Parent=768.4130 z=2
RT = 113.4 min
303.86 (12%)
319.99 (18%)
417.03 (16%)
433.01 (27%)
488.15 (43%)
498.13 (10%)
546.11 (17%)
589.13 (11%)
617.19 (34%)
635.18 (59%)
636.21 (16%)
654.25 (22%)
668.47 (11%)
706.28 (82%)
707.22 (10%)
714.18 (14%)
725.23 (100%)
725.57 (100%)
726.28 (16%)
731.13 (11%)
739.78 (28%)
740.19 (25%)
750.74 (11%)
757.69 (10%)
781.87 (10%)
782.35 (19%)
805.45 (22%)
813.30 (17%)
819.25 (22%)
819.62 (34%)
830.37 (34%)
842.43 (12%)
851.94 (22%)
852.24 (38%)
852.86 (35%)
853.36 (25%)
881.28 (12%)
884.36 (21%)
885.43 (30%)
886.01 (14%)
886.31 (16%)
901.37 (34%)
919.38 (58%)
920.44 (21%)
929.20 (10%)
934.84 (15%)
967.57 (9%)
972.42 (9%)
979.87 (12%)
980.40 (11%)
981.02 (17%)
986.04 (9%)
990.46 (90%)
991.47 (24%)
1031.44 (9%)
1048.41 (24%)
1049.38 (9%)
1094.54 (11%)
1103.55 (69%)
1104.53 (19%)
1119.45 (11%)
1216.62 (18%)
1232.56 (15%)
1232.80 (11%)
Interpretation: DGFILANVAFALER
Probability: 0.99
Chemical formula: C71H110N18O20
Calculated mass: 1534.8144 Da
Mass error: -1.9 ppm
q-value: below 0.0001
Order not fixed by the main ion series: D1-F3, E13-R14
Marked peaks:
m/z 990.46: y9
m/z 706.28: y6
m/z 1103.55: y10
m/z 635.18: y5
m/z 919.38: y8
m/z 488.15: y4
m/z 830.37: b8
m/z 901.37: b9
m/z 617.19: b6
m/z 433.01: b4
m/z 1048.41: b10
m/z 991.47: y9 iso1
m/z 805.45: y7
m/z 884.36: b9-17
m/z 920.44: y8 iso1
m/z 1104.53: y10 iso1
m/z 319.99: b3
m/z 1216.62: y11
m/z 546.11: b5
m/z 813.30: b8-17
m/z 417.03: y3
m/z 636.21: y5 iso1
m/z 1232.56: b12
m/z 714.18: b7-17
m/z 1119.45: b11
m/z 731.13: b7
m/z 707.22: y6 iso1
m/z 1049.38: b10 iso1
m/z 1031.44: b10-17
m/z 972.42: y9-18

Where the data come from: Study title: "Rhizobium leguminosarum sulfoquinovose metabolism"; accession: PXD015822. Sample species: Rhizobium cf. leguminosarum. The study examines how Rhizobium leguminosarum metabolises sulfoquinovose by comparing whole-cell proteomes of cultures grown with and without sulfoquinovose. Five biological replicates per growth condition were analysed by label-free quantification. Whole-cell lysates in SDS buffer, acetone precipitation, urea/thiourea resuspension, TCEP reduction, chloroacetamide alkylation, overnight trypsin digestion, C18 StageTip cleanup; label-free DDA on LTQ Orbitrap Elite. Experimental condition: material: whole cell lysate; treatment: sulfoquinovose. Digestion of the proteins employed trypsin. Measured on LTQ Orbitrap Elite (CID). Fragment m/z values are accurate only to about 0.5.